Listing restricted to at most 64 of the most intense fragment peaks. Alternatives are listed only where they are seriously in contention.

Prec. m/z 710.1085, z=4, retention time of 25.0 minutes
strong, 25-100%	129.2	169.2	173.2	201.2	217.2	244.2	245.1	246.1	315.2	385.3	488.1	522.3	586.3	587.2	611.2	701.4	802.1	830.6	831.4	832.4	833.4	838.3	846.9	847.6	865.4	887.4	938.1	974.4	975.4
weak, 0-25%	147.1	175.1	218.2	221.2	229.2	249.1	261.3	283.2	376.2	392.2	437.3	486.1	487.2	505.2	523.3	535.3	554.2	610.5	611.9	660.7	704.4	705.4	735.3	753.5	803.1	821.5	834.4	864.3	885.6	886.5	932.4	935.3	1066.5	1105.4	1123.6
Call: IMTFVGGPC[Carbamidomethyl]SQGPGQVVDDELKHPIR (confidence 99%)
PTMs: carbamidomethylation on C9
Elemental formula: C123H197N35O38S2
Calculated monoisotopic mass: 2836.4000 Da
Precursor error: +1.7 ppm
Matched intensity: 26%
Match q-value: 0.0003
Precursor neutral mass: 2836.405 Da
Residues whose order the peaks leave open: I1-M2, T3-V5, P8-C9, S10-Q11, G14-K22, P24-I25
Peak assignments: 175.1: y1, 217.2: a2, 385.3: y3, 505.2: y4-NH3, 522.3: y4, 535.3: y14+++, 554.2: y15+++, 753.5: y13++, 802.1: y14++, 830.6: y15++, 865.4: y24+++, 885.6: y16-H2O++, 938.1: y17++, 1066.5: y19++, 1123.6: y21++

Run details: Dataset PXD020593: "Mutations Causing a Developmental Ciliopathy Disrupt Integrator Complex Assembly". Species in the dataset: Drosophila melanogaster and Homo sapiens. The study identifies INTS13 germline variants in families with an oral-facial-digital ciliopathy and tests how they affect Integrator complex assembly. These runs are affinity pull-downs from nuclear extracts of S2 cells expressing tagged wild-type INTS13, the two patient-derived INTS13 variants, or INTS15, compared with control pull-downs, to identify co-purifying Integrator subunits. Sample details: strain: S2. Digestion protease: trypsin. Which instrument? Orbitrap Fusion. Fragment tolerance: 0.5 m/z.